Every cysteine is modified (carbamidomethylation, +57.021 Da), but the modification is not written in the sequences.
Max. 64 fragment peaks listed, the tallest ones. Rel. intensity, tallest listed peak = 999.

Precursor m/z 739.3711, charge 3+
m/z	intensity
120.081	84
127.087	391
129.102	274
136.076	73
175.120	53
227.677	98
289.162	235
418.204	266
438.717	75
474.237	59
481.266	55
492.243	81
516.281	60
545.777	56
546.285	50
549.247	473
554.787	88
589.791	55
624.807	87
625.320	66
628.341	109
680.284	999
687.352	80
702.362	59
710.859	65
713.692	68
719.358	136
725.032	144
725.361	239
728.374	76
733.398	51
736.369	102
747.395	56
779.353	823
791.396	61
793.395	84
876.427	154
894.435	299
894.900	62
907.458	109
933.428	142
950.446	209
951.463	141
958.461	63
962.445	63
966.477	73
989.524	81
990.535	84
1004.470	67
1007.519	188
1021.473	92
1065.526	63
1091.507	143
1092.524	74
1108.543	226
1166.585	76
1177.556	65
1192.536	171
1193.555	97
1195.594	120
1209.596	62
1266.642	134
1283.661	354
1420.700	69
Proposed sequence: KEFSPFGTITSAK[Carbamyl]VMMEGGR, probability 0.90
Modifications: carbamylation on K13; Chemical formula: C96H154N26O30S2; Error: +6.7 ppm; Cleavages seen: 14 of 19; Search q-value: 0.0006; Source protein: Polyadenylate-binding protein 1 (PABPC1, P11940); Protein positions: 312-331; Precursor neutral mass: 2215.091 Da
Ion assignments:
| m/z | ion |
|---|---|
| 120.081 | immonium F |
| 175.120 | y1 |
| 289.162 | y3 |
| 418.204 | y4 |
| 438.717 | b8-H2O++ |
| 474.237 | b4-H2O |
| 492.243 | b4 |
| 516.281 | int(PFGTI) |
| 545.777 | b10-H2O++ |
| 549.247 | y5 |
| 554.787 | b10++ |
| 589.791 | b11-NH3++ |
| 624.807 | b12-H2O++ |
| 625.320 | b12-NH3++ |
| 680.284 | y6 |
| 710.859 | b13-NH3++ |
| 719.358 | b13++ |
| 736.369 | b6 |
| 779.353 | y7 |
| 793.395 | b7 |
| 876.427 | b8-H2O |
| 894.435 | b8 |
| 933.428 | y8-NH3 |
| 950.446 | y8 |
| 989.524 | b9-H2O |
| 990.535 | b9-H2O 13C |
| 1004.470 | y9-NH3 |
| 1007.519 | b9 |
| 1021.473 | y9 |
| 1091.507 | y10-NH3 |
| 1108.543 | y10 |
| 1192.536 | y11-NH3 |
| 1195.594 | b11 |
| 1266.642 | b12 |
| 1420.700 | b13-NH3 |

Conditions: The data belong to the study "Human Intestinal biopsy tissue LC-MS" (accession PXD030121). The specimen is from Homo sapiens. Recorded for this sample: material: colon biopsy tissue; clinical group: severe ulcerative colitis; treatment: none (no infliximab history). The proteins were cleaved with trypsin. Mass spectrometer Orbitrap Exploris 480, fragmentation HCD.